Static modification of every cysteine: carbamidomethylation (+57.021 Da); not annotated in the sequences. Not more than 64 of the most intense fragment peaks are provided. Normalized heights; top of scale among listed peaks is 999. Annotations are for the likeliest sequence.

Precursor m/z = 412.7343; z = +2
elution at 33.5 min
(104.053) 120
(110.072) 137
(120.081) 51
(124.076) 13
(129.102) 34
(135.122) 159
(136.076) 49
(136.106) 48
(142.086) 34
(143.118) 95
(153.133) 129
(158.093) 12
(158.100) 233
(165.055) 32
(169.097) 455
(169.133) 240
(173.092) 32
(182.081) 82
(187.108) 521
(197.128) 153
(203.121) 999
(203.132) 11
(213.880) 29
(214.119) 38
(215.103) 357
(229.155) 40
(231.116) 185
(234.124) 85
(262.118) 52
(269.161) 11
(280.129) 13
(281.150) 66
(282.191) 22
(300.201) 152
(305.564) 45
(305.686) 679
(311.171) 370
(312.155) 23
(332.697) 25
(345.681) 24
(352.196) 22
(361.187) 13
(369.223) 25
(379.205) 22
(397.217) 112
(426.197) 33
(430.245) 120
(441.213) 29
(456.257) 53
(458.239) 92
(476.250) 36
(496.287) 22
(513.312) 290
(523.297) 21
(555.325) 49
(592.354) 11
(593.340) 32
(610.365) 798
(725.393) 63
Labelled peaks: 610.37 -> y5 | 305.69 -> y5²⁺ | 187.11 -> a2 | 311.17 -> int PVN | 215.10 -> b2 | 513.31 -> y4 | 169.13 -> int PV-CO | 135.12 -> y1-H2O | 197.13 -> int PV | 300.20 -> y2 | 153.13 -> y1 | 397.22 -> y3-NH3 | 458.24 -> int PVNF | 234.12 -> int NF-CO | 725.39 -> y6 | 262.12 -> int NF | 120.08 -> imm(F) | 136.11 -> y1-NH3 | 214.12 -> int VN | 426.20 -> int DPVN | 593.34 -> y5-NH3 | 312.16 -> b3 | 282.19 -> y2-H2O | 496.29 -> y4-NH3 | 361.19 -> int VNF
Proposed sequence: VDPVNFK(+6.02)
Certainty: 0.99
Modified residues: a heavy SILAC label on K7
Chemical formula: C32[13C]6H59N9O11
Explained intensity: 59%
Bond coverage: 5 of 6
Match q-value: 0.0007
Observed mass: 823.454 Da

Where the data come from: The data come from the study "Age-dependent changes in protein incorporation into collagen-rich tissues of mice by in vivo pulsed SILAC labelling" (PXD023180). Biological source: Mus musculus. The sample: treatment: pulsed SILAC heavy lysine diet. Protease for the digest: trypsin. Precursor fragmentation: HCD.